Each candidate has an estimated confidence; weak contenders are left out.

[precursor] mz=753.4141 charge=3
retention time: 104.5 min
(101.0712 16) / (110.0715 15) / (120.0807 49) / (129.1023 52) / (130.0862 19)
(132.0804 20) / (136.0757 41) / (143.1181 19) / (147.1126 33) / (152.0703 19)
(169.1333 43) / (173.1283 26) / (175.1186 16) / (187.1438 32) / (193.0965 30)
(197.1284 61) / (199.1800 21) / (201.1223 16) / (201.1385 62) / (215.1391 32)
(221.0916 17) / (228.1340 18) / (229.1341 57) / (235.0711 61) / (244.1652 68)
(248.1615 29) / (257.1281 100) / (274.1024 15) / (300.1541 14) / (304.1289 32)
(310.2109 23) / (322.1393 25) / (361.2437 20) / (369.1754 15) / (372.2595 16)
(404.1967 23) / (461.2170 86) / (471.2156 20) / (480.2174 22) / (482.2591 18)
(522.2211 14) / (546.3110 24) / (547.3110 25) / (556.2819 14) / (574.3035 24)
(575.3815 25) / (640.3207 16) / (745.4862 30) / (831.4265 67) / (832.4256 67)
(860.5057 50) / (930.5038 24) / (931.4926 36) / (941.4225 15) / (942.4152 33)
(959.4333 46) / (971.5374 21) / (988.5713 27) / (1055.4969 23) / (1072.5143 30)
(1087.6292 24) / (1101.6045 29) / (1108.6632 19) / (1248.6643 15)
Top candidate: QLNHFW(+3.99)EIVVQDGITLITK, 0.85
Modified residues: oxidation to kynurenine on W6
Calculated monoisotopic mass: 2257.2107 Da
Error: +4.3 ppm
Bonds covered: 11 of 18
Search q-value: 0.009
Measured neutral mass: 2257.220 Da
Residues the ladder does not order: Q1-F5, W6-E7, G13-I14, T15-L16
Annotated peaks: 129.1023 [y1-H2O] | 860.5057 [y8] | 120.0807 [F immonium] | 959.4333 [b7] | 147.1126 [y1] | 942.4152 [b7-NH3] | 1072.5143 [b8] | 745.4862 [y7] | 248.1615 [y2] | 988.5713 [y9] | 575.3815 [y5] | 1087.6292 [y10] | 1055.4969 [b8-NH3] | 480.2174 [b7(2+)] | 971.5374 [y9-NH3] | 471.2156 [b7-H2O(2+)] | 361.2437 [y3] | 130.0862 [y1-NH3] | 101.0712 [a1] | 640.3207 [b5] | 110.0715 [H immonium] | 941.4225 [b7-H2O]

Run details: Sampled organism(s): Homo sapiens. Sample conditions: strain: VCaP; material: prostate cancer cell line. For digestion, trypsin was used. Recorded with HCD fragmentation (instrument: Q Exactive Plus).